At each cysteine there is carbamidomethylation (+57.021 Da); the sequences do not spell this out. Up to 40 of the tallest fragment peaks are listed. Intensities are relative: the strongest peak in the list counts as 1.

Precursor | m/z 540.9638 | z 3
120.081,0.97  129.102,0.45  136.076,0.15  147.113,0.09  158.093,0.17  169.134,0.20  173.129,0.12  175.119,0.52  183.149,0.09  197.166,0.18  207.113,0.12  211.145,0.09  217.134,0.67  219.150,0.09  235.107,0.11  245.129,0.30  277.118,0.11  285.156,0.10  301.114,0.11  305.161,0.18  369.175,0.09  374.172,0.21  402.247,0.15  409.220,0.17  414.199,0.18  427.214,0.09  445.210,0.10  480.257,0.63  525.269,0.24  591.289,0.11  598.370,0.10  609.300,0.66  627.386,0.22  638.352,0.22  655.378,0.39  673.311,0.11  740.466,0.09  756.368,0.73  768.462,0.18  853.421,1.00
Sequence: KLENGIIPFEASFR
Estimated confidence: 0.99
Mods: none
Precursor error: +1.5 ppm
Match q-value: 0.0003
Organism: Treponema denticola
Measured neutral mass: 1619.870 Da
Order not shown by the fragments: K1-I6, S12-F13
Marked peaks:
| m/z | ion |
|---|---|
| 175.119 | y1 |
| 409.220 | y3 |
| 480.257 | y4 |
| 609.300 | y5 |
| 756.368 | y6 |
| 853.421 | y7 |
| 427.214 | y7++ |
| 655.378 | b6 |
| 768.462 | b7 |
| 158.093 | y1-NH3 |
| 305.161 | y2-NH3 |
| 591.289 | y5-H2O |
| 525.269 | b5-NH3 |
| 638.352 | b6-NH3 |
| 627.386 | a6 |
| 740.466 | a7 |
| 183.149 | IP-CO internal |
| 207.113 | SF-CO internal |
| 211.145 | IP internal |
| 217.134 | PF-CO internal |
| 235.107 | SF internal |
| 245.129 | PF internal |
| 277.118 | FE internal |
| 285.156 | NGI internal |
| 301.114 | ENG internal |
| 374.172 | PFE internal |
| 414.199 | LENG internal |
| 445.210 | PFEA internal |
| 120.081 | immonium F |

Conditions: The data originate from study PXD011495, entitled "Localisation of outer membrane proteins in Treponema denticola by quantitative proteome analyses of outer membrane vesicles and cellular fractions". Derived from Treponema denticola ATCC 35405. Conditions of this sample: strain: ATCC 35405. Digested with trypsin. Precursors were fragmented using HCD; instrument: Q Exactive.